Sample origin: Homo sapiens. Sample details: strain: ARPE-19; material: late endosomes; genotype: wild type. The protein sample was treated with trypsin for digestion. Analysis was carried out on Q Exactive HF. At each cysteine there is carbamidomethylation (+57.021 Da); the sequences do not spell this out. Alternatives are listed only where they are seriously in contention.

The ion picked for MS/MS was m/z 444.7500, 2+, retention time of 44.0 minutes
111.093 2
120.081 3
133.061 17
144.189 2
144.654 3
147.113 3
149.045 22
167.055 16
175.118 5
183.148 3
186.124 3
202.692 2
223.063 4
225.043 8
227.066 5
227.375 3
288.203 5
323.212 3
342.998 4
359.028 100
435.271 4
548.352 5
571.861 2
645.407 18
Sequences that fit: {"DQPIFLR": "99%"}
Modifications: none; Matched intensity: 18%; Bond coverage: 5 of 6; Protein: CMP-N-acetylneuraminate-beta-galactosamide-alpha-2,3-sialyltransferase 4 (ST3GAL4, Q11206); Organism: Homo sapiens; Neutral mass: 887.485 Da
Marked peaks: 645.407: y5 | 175.118: y1 | 288.203: y2 | 227.066: b2-17 | 548.352: y4 | 435.271: y3 | 120.081: imm. F